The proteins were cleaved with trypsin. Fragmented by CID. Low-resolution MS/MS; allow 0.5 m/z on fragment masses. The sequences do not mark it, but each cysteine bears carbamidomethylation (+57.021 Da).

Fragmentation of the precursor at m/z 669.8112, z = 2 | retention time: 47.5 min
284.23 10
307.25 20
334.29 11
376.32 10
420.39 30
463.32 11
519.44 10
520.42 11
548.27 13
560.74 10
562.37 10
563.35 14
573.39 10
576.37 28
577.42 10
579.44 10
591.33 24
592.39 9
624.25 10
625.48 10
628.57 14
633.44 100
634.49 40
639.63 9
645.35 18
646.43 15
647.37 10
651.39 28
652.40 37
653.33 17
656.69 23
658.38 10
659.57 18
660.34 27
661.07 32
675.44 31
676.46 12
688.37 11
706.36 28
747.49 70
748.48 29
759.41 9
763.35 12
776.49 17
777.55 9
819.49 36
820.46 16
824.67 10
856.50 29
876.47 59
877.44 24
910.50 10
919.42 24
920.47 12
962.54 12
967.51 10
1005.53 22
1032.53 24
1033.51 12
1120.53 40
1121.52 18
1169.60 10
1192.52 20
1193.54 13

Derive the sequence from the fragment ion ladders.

The precursor ion (m/z 669.8112, charge 2+) has a neutral mass of 1337.608 Da.

y fragments, read from the C-terminus, starting with one water and one proton (19.018):
y2 307.25: +288.23 = perhaps C(+57.02) + K/Q (order unknown)
y3 420.39: +113.14 = L/I
y4 519.44: +99.05 = V
y5 576.37: +56.93 = G
y6 633.44: +57.07 = G
y7 819.49: +186.05 = W
y8 876.47: +56.98 = G
y9 1005.53: +129.06 = E
y10 1120.53: +115.00 = D
Interval from the last y ion to the full peptide (MH+): 218.09 = perhaps A + F, or A + M(+15.99), or M + S (order unknown)

b series read N-terminus first; origin at a proton (1.007):
b ion 334.29: +333.28 = perhaps F + W, or M(+15.99) + W (order unknown)
b ion 463.32: +129.03 = E
b ion 706.36: +243.04 = perhaps D + K/Q, or E + N, or G + W, or R + S (order unknown)
b ion 763.35: +56.99 = G
b ion 919.42: +156.07 = perhaps R, or G + V (order unknown)
b ion 1032.53: +113.11 = L/I
b ion 1192.52: +159.99 = C(+57.02)
Step from the last b ion to MH+ less water: 128.08 = K/Q

Sequence with mass gaps: {218.09}DEGWGGVLC(K/Q). L stands for leucine or isoleucine, which have the same mass.

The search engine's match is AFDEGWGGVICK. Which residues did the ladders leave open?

Gap 218.09 -> AF (218.106)
Whole peptide: calculated 1337.607 Da, measured 1337.608.

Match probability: 99%
Peak identities: y2 at 307.25, y3 at 420.39, y4 at 519.44, y5 at 576.37, y6 at 633.44, y7 at 819.49, y8 at 876.47, y9 at 1005.53, y10 at 1120.53, b3 at 334.29, b4 at 463.32, b6 at 706.36, b7 at 763.35, b9 at 919.42, b10 at 1032.53, b11 at 1192.52, b6-H2O at 688.37, precursor-H2O++ at 661.07, y5 isotope at 577.42, y6 isotope at 634.49, y8 isotope at 877.44, b9 isotope at 920.47, b10 isotope at 1033.51, y10 isotope at 1121.52, b11 isotope at 1193.54